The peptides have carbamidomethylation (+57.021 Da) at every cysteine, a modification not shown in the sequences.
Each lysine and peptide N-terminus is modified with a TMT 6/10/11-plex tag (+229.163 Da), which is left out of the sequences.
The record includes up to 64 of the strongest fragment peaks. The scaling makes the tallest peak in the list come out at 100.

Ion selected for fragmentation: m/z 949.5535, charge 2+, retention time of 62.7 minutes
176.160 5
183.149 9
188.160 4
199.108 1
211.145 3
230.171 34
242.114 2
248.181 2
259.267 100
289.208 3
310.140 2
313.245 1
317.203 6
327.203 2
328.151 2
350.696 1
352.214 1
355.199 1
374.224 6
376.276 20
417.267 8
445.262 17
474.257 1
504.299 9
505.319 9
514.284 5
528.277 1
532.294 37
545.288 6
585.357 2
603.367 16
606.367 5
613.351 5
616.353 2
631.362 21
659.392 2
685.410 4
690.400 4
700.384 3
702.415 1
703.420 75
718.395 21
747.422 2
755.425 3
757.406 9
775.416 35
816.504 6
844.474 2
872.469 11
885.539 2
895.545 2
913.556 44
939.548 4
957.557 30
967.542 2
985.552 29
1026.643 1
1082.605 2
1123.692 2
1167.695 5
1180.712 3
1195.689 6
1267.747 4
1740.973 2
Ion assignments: 376.276 (y1), 505.319 (y2), 606.367 (y3), 703.420 (y4), 816.504 (y5), 913.556 (y6), 1026.643 (y7), 1123.692 (y8), 1180.712 (y9), 1267.747 (y10), 317.203 (b1), 374.224 (b2), 445.262 (b3), 532.294 (b4), 631.362 (b5), 718.395 (b6), 775.416 (b7), 872.469 (b8), 985.552 (b9), 1082.605 (b10), 1195.689 (b11), 685.410 (y4-H2O), 895.545 (y6-H2O), 514.284 (b4-H2O), 613.351 (b5-H2O), 700.384 (b6-H2O), 757.406 (b7-H2O), 967.542 (b9-H2O), 289.208 (a1), 417.267 (a3), 504.299 (a4), 603.367 (a5), 690.400 (a6), 747.422 (a7), 844.474 (a8), 957.557 (a9), 1167.695 (a11), 183.149 (int. PI-CO), 199.108 (int. PT), 211.145 (int. PI), 242.114 (int. SGP), 310.140 (int. PTE-H2O), 328.151 (int. PTE), 355.199 (int. SGPI), 230.171 (tag ion)
Sequence: SGASVSGPIPLPTEK (0.99)
Precursor error: -0.1 ppm; Explained intensity: 78%; Bonds covered: 14 of 14; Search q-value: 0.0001; Organism: Bacillus subtilis; Stretches of unproven order: none

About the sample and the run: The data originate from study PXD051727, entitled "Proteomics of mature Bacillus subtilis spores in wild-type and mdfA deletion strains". Origin (species): Bacillus subtilis PY79. The proteins underwent trypsin digestion. The peptides were measured on Orbitrap Fusion.